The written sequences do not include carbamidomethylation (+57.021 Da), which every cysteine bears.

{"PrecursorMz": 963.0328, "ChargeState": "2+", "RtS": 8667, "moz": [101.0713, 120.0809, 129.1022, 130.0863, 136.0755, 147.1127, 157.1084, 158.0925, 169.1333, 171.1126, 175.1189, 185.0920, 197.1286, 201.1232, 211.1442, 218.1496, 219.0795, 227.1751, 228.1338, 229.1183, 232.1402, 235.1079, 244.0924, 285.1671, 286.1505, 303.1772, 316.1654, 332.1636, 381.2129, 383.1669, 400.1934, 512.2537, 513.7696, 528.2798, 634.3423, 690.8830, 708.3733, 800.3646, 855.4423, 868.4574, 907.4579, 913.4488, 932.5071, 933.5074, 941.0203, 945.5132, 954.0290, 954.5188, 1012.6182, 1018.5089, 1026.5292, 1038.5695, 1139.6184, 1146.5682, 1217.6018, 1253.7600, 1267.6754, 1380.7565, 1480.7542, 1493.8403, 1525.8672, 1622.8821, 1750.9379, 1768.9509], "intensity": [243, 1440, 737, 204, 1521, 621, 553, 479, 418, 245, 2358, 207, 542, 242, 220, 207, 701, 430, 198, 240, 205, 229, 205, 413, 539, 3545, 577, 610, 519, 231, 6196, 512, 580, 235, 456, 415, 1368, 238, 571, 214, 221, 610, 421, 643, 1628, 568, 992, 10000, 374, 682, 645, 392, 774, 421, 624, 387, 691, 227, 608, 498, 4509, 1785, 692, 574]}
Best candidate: RQDGNTGAILIQLLEQR
Certainty: near certain
Close rivals: nothing close
Chemical formula: C81H141N27O27 | Theoretical neutral mass: 1924.0490 Da | Precursor mass error: +1.1 ppm | Matched intensity: 68% | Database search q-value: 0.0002 | Neutral mass: 1924.051 Da
What each peak is: 954.5188 [parent-NH3²⁺], 400.1934 [b3], 1525.8672 [y14], 303.1772 [y2], 175.1189 [y1], 1622.8821 [b15], 954.0290 [parent-H2O²⁺], 1139.6184 [b11], 1750.9379 [b16], 1267.6754 [b12], 1026.5292 [b10], 913.4488 [b9], 513.7696 [b10²⁺], 1768.9509 [y16], 157.1084 [y1-H2O], 286.1505 [y2-NH3], 1493.8403 [b14], 158.0925 [y1-NH3], 634.3423 [b12²⁺], 227.1751 [int. IL], 690.8830 [b13²⁺], 285.1671 [b2], 1253.7600 [y11], 1012.6182 [y8], 101.0713 [Imm-Q], 800.3646 [b8], 528.2798 [y4-NH3], 383.1669 [b3-NH3], 1380.7565 [b13], 244.0924 [int. QD]

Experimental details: Digested with trypsin.